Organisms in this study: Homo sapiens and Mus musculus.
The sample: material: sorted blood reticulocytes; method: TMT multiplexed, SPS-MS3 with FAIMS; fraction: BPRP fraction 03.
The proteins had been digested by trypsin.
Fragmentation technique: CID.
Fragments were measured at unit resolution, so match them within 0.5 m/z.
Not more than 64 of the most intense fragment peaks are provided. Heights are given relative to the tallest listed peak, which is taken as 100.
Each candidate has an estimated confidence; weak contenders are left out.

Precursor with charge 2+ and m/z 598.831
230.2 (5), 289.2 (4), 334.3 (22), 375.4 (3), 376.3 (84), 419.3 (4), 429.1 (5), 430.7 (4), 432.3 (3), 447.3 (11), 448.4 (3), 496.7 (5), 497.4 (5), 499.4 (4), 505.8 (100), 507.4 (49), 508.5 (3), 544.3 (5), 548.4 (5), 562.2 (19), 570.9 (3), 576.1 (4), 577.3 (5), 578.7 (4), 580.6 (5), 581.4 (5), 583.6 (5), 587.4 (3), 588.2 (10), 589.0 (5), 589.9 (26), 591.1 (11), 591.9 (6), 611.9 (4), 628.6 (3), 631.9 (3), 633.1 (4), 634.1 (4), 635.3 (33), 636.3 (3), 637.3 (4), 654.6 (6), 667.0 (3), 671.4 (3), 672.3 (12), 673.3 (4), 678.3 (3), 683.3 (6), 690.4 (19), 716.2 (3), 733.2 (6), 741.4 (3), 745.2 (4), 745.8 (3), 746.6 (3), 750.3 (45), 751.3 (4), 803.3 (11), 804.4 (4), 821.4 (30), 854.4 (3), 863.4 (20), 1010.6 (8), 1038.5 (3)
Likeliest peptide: SVFLDQMK[TMT6plex]
Estimated confidence: very high, 99%
Chemical formula: C51[13C]4H90N11[15N]O15S; Monoisotopic mass: 1195.6474 Da; Explained intensity: 73%; Backbone bonds with an ion: 6 of 7; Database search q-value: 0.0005; Precursor neutral mass: 1195.647 Da
Peaks accounted for: b3 at 334.3 | y1 at 376.3 | b4 at 447.3 | b4 iso1 at 448.4 | y6^2+ at 505.8 | y2 at 507.4 | y2 iso1 at 508.5 | b5-H2O at 544.3 | b5 at 562.2 | precursor-H2O^2+ at 589.9 | y3 at 635.3 | y3 iso1 at 636.3 | b6-H2O at 672.3 | b6 at 690.4 | y4 at 750.3 | y4 iso1 at 751.3 | b7-H2O at 803.3 | b7 at 821.4 | y5 at 863.4 | y6 at 1010.6